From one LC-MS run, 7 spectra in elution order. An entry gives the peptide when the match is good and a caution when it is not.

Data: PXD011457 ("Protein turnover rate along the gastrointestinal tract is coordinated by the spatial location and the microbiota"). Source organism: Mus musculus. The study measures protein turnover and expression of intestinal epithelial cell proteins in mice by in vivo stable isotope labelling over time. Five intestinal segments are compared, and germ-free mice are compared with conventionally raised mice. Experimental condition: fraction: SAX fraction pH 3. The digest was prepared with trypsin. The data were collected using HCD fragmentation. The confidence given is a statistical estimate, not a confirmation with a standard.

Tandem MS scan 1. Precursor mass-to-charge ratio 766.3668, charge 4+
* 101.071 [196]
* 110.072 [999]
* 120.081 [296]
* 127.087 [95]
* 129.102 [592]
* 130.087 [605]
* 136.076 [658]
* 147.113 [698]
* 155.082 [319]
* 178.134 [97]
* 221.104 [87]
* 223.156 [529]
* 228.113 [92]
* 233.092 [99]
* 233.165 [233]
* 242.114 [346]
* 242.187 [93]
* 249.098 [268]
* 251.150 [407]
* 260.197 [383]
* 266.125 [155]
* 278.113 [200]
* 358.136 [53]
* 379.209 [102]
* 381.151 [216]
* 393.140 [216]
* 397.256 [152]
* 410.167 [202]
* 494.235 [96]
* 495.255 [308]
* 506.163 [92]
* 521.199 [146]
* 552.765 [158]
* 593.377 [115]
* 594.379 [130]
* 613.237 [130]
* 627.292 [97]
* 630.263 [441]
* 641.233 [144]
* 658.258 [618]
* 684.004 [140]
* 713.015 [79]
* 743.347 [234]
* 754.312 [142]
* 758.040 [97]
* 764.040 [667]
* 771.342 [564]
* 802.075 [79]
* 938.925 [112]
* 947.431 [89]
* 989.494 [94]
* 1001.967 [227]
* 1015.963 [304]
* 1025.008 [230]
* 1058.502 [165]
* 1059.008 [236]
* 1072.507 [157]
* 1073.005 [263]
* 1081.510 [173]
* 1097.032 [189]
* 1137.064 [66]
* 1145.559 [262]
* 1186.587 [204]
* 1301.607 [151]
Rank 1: YNDQHIPGSPFTARVTGDDSMRMSHLK via the M+2 peak
Posterior probability: 0.90
Backbone bonds with an ion: 12 of 26 | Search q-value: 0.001
Fragment annotation:
147.113 → y1
260.197 → y2
397.256 → y3
989.494 → y8
495.255 → y8++
552.765 → y9++
1025.008 → y18++
1097.032 → y20++
1145.559 → y21++
764.040 → y21+++
278.113 → b2
393.140 → b3
521.199 → b4
658.258 → b5
771.342 → b6
129.102 → y1-H2O
130.087 → y1-NH3
242.187 → y2-H2O
641.233 → b5-NH3
754.312 → b6-NH3
630.263 → a5
743.347 → a6
127.087 → PG-CO internal
155.082 → PG internal
223.156 → HI-CO internal
242.114 → PGS internal
251.150 → HI internal
266.125 → QH internal
358.136 → NDQ internal
379.209 → QHI internal
381.151 → DQH internal
494.235 → DQHI internal
101.071 → imm(Q)
110.072 → imm(H)
120.081 → imm(F)
136.076 → imm(Y)

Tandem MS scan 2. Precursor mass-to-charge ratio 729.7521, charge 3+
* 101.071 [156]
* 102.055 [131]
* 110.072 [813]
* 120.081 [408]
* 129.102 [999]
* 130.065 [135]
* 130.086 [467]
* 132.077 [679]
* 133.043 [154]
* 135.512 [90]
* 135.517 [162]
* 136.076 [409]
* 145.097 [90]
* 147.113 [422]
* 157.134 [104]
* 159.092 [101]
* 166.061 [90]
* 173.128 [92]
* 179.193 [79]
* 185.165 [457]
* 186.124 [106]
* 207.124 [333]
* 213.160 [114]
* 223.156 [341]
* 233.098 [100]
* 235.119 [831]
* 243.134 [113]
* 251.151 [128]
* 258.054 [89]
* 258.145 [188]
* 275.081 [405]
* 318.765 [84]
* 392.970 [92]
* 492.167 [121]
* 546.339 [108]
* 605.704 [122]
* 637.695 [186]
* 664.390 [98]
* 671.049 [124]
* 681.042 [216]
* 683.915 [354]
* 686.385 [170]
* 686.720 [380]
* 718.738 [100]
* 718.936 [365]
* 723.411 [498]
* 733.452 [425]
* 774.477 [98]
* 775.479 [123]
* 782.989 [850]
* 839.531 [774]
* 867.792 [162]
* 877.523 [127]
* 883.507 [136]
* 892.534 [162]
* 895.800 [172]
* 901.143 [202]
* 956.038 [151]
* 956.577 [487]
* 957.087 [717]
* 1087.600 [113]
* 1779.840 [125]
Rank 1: NC(+57.02)PHIVVGTPGRILALARNK via the M+1 peak
Posterior probability: 0.90
Backbone bonds with an ion: 7 of 19 | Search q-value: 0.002
Fragment annotation:
147.113 → y1
683.915 → y13++
733.452 → y14++
782.989 → y15++
839.531 → y16++
605.704 → y17+++
956.577 → y18++
275.081 → b2
129.102 → y1-H2O
130.086 → y1-NH3
774.477 → y15-NH3++
258.054 → b2-NH3
492.167 → b4-NH3
723.411 → precursor-H2O+++
258.145 → VGT internal
546.339 → PHIVV internal
110.072 → imm(H)
133.043 → imm(C(cam))
957.087 → y18++ isotope

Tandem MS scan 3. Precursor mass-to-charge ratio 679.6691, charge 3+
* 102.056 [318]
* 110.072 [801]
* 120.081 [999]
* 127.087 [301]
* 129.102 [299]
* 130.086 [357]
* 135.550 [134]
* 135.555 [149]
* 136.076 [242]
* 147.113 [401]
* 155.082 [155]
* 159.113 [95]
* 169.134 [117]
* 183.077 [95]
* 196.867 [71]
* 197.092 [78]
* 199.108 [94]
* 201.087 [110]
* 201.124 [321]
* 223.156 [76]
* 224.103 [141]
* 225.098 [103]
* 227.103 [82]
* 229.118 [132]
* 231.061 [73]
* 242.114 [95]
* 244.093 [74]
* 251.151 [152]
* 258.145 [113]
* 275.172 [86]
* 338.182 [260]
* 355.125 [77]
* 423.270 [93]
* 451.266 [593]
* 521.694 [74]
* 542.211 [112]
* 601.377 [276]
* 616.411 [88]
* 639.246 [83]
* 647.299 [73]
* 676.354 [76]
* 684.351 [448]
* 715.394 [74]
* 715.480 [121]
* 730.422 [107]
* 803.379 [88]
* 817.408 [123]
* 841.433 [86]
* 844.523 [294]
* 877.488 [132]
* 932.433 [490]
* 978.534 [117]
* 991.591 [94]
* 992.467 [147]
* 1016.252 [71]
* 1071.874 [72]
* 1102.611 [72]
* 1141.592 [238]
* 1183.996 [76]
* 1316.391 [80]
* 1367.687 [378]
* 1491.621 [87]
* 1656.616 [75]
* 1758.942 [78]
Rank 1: GPSVEAEPEYTFEGLRQK
Posterior probability: 0.99
Backbone bonds with an ion: 10 of 17 | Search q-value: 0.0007
Fragment annotation:
147.113 → y1
275.172 → y2
601.377 → y5
730.422 → y6
877.488 → y7
978.534 → y8
1141.592 → y9
1367.687 → y11
684.351 → y11++
155.082 → b2
242.114 → b3
129.102 → y1-H2O
130.086 → y1-NH3
258.145 → y2-NH3
224.103 → b3-H2O
127.087 → a2
102.056 → imm(E)
120.081 → imm(F)
136.076 → imm(Y)

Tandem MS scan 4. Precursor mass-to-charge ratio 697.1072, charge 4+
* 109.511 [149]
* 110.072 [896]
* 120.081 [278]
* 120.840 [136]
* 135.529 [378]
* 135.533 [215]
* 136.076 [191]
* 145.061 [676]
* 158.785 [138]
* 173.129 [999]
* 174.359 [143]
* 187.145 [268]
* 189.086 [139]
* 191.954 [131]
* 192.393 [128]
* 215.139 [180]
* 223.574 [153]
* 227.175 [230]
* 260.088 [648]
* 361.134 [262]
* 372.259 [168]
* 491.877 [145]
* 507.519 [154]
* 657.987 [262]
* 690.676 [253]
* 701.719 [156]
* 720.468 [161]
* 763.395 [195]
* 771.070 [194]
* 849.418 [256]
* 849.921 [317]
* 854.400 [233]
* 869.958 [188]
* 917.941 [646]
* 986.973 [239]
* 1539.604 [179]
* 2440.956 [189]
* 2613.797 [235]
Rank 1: SGDTLLLLHHGDFSAEEVFRREQK via the M+1 peak
Posterior probability: 0.90
Backbone bonds with an ion: 8 of 23 | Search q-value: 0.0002
Fragment annotation:
763.395 → y12++
849.418 → y14++
917.941 → y15++
657.987 → y16+++
771.070 → y19+++
145.061 → b2
260.088 → b3
361.134 → b4
187.145 → TL-CO internal
215.139 → TL internal
227.175 → LL internal
110.072 → imm(H)
120.081 → imm(F)
849.921 → y14++ isotope

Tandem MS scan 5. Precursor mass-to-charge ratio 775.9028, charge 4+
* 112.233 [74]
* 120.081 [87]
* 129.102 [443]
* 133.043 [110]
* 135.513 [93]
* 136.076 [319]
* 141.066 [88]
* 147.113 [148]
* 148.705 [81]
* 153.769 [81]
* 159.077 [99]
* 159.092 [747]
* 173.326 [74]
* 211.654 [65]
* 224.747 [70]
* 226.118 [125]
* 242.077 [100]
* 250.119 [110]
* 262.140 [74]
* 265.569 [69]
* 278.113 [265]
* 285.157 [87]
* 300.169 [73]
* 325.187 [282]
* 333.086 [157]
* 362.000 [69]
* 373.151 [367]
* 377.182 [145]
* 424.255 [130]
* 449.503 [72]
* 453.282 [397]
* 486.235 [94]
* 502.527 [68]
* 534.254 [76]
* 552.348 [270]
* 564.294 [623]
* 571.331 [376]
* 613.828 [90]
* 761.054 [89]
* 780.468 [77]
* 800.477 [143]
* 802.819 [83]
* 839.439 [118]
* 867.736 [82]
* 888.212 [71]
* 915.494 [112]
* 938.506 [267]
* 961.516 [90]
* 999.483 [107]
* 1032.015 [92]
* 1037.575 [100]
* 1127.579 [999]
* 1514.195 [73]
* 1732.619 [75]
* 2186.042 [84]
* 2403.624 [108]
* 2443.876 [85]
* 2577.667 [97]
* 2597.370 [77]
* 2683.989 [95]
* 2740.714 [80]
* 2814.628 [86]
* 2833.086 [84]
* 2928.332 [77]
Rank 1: GEWIKPGAVVIDC(+57.02)GINYVPDDTKPNGRK via the M+2 peak
Posterior probability: 0.90
Backbone bonds with an ion: 11 of 27 | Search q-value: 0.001
Fragment annotation:
147.113 → y1
571.331 → y5
800.477 → y7
915.494 → y8
1127.579 → y10
564.294 → y10++
613.828 → y11++
373.151 → b3
486.235 → b4
839.439 → b8
938.506 → b9
1037.575 → b10
129.102 → y1-H2O
159.077 → a2
226.118 → PGA internal
250.119 → NY-CO internal
278.113 → NY internal
285.157 → GIN internal
300.169 → WI internal
325.187 → PGAV internal
333.086 → DC(+57.02)G internal
377.182 → NYV internal
424.255 → PGAVV internal
133.043 → imm(C(cam))
136.076 → imm(Y)
159.092 → imm(W)

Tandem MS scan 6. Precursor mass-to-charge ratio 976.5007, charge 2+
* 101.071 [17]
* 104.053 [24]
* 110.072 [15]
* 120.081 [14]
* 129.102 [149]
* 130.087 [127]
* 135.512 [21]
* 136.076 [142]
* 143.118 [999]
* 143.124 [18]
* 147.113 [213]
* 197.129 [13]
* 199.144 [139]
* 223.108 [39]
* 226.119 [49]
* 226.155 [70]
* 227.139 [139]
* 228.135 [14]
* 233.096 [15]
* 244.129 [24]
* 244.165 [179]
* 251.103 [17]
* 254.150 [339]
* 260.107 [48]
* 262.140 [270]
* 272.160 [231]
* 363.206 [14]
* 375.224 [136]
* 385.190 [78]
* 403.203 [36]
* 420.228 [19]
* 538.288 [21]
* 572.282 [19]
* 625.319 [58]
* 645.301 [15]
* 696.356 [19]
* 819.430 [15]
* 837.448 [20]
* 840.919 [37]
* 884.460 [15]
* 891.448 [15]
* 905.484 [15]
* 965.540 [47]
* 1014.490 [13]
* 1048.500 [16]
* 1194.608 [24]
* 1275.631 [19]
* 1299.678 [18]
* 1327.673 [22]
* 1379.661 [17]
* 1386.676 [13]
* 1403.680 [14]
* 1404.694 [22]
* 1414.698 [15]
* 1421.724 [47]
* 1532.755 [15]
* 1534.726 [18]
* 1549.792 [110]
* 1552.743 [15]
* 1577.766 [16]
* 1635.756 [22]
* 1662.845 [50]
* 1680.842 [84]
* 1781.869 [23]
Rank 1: (+57.02)-ITMQNLNDRLASYLDK
Posterior probability: 0.60
Other possibilities: (+57.02)-LTMQNLNDRLASYLDK 0.25
The I/L forms fit the peaks equally well.
Fragment annotation for the leading candidate:
147.113 → y1
262.140 → y2
375.224 → y3
538.288 → y4
625.319 → y5
696.356 → y6
965.540 → y8
1194.608 → y10
1421.724 → y12
1549.792 → y13
1680.842 → y14
840.919 → y14++
1781.869 → y15
891.448 → y15++
272.160 → b2
403.203 → b3
645.301 → b5
572.282 → b9++
1327.673 → b11
1414.698 → b12
1577.766 → b13
129.102 → y1-H2O
130.087 → y1-NH3
244.129 → y2-H2O
1404.694 → y12-NH3
1532.755 → y13-NH3
1662.845 → y14-H2O
254.150 → b2-H2O
385.190 → b3-H2O
143.118 → a1
244.165 → a2
1299.678 → a11
223.108 → SY-CO internal
228.135 → NL internal
233.096 → TM internal
251.103 → SY internal
260.107 → MQ internal
101.071 → imm(Q)
104.053 → imm(M)
136.076 → imm(Y)

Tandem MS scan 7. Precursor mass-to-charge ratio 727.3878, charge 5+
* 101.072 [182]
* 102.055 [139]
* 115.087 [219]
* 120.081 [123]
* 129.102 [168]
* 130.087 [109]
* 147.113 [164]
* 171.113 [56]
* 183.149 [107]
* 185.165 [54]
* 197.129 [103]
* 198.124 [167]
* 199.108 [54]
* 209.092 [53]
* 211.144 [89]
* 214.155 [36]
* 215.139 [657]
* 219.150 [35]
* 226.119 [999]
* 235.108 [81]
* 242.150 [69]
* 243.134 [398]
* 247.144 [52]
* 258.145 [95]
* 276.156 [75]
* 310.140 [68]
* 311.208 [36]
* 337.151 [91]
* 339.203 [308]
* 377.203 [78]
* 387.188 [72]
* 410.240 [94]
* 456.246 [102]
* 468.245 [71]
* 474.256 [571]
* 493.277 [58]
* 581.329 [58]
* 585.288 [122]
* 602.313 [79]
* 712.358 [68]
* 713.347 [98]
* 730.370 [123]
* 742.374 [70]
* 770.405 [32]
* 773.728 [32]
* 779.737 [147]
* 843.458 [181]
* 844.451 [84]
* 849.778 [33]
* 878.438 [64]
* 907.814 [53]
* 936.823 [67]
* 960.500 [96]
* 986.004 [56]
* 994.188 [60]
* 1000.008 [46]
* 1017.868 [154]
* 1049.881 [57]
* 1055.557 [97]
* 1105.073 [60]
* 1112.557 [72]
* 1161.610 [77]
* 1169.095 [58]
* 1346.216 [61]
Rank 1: LEPQIATASEYAHRGLDRLQESLPILQQPTEK via the M+1 peak
Posterior probability: 0.90
Backbone bonds with an ion: 14 of 31 | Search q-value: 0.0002
Fragment annotation:
147.113 → y1
276.156 → y2
377.203 → y3
474.256 → y4
602.313 → y5
730.370 → y6
843.458 → y7
907.814 → y23+++
936.823 → y24+++
960.500 → y25+++
994.188 → y26+++
1017.868 → y27+++
1055.557 → y28+++
243.134 → b2
468.245 → b4
581.329 → b5
129.102 → y1-H2O
130.087 → y1-NH3
258.145 → y2-H2O
456.246 → y4-H2O
585.288 → y5-NH3
712.358 → y6-H2O
713.347 → y6-NH3
215.139 → a2
171.113 → GL internal
183.149 → LP-CO internal
198.124 → PQ-CO internal
199.108 → PT internal
211.144 → LP internal
214.155 → QI-CO internal
226.119 → PQ internal
235.108 → YA internal
242.150 → QI internal
339.203 → PQI internal
410.240 → PQIA internal
101.072 → imm(Q)
102.055 → imm(E)